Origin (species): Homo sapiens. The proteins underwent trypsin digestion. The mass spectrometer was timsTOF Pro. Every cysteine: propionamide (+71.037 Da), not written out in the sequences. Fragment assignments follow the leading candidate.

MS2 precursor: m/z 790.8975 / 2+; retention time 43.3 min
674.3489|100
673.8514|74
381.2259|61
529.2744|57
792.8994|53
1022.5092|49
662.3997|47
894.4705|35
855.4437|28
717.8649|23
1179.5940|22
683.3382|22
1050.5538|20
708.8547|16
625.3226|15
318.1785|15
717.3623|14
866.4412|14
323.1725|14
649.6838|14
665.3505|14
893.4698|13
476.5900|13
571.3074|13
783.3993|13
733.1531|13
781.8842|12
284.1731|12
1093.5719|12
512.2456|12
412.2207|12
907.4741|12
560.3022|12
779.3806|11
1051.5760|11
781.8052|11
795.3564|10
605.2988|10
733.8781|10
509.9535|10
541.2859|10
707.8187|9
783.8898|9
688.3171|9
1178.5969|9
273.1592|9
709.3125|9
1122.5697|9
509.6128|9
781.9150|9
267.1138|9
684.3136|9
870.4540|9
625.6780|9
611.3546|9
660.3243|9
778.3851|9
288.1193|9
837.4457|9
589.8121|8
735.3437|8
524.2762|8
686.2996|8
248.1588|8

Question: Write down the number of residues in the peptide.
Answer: The peptide is 15 residues long.

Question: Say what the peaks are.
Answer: [(284.1731, "y2"), (381.2259, "y3"), (541.2859, "b6-H2O"), (589.8121, "y11++"), (625.3226, "y12++"), (662.3997, "y6"), (673.8514, "y13++"), (674.3489, "y13++ M+1"), (708.8547, "y14-NH3++"), (717.3623, "y14++"), (717.8649, "y14++ M+1"), (781.8842, "prec-H2O++"), (893.4698, "y8"), (1022.5092, "y9"), (1178.5969, "y11")]

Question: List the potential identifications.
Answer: FSPAGVEGCPALPHK
Estimated confidence: 0.99
Probable co-eluting peptide: IGSLDNITHVPGGGNK, 2+, precursor 789.91. Ions: y3 318.1785, y6 529.2744, b10 1050.5538, y11 1093.5719